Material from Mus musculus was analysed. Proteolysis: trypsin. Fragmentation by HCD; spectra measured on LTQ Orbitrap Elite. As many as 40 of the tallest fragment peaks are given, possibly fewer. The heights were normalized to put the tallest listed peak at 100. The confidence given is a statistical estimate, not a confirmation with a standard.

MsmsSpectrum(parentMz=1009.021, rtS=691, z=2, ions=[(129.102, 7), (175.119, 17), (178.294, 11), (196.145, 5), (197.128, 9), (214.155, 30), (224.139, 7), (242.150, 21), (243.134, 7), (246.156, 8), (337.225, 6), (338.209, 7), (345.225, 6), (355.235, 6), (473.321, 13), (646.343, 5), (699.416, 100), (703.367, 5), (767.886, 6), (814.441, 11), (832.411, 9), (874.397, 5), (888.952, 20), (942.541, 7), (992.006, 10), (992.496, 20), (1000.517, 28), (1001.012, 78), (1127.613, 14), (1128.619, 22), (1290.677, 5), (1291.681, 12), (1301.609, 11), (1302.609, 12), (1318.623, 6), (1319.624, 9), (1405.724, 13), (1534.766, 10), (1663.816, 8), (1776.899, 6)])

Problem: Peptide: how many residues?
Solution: Residues: 17.

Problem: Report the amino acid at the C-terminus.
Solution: It is arginine (R).

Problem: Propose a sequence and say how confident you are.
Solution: QILEENYGQKDPEKVAR (very strong)

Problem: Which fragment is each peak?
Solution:
699.416  y6
214.155  a2
1000.517  parent-NH3++
242.150  b2
175.119  y1
1127.613  y10
473.321  y4
1302.609  b11-NH3 iso1
1301.609  b11-NH3
814.441  y7
1319.624  b11 iso1
246.156  y2
338.209  b3-NH3
942.541  y8
224.139  b2-H2O
243.134  int LE
1318.623  b11
345.225  y3
337.225  b3-H2O
355.235  b3
1290.677  y11

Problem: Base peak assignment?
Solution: Ion: y6. m/z: 699.416. Corresponds to the last 6 residues (PEKVAR), charge 1+.

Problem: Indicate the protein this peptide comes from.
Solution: Farnesyl pyrophosphate synthase (Fdps, Q920E5), residues 284 to 300.

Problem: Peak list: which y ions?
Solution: y1, y2, y3, y4, y6, y7, y8, y10 and y11.

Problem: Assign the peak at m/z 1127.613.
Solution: The signal at m/z 1127.613 is annotated y10: the last 10 residues (GQKDPEKVAR), charge 1+.